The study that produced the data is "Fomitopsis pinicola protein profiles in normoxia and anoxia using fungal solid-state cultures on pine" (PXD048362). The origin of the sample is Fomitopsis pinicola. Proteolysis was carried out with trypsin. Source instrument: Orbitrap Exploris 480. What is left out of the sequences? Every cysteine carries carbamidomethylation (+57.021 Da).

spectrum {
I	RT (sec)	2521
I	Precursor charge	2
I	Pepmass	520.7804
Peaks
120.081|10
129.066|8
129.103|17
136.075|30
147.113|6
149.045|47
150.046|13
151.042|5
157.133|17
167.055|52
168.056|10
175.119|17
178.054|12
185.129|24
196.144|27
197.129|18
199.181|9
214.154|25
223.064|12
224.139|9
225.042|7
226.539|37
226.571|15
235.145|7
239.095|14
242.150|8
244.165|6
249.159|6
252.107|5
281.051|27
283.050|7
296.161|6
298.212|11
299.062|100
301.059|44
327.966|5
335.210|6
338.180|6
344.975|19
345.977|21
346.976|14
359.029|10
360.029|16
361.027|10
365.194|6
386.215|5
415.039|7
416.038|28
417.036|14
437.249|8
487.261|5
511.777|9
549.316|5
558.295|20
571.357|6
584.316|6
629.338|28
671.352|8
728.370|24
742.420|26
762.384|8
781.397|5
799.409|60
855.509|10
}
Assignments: {"y1 +R": 175.119, "y2 +Y": 338.180, "y3 +V": 437.249, "y4 +F": 584.316, "y5 +S": 671.352, "y6 +G": 728.370, "y7 +A": 799.409, "b2 +QI": 242.150, "y7-H2O": 781.397, "b2-H2O": 224.139, "b3-NH3": 296.161, "a2": 214.154, "prec-H2O++": 511.777, "imm F": 120.081, "imm Y": 136.075}
Candidate: QIAGSFVYR [confident]
PTMs: none | Error: +1.1 ppm | Cleavages seen: 7 of 8 | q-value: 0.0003 | Observed mass: 1039.546 Da | Residues the ladder does not order: Q1-I2
Apparently also in the isolation window: ALILAATPNR [z=2] - b2 185.129, b3 298.212, y3 386.215, y4 487.261, y5 558.295, y6 629.338, y7 742.420, y8 855.509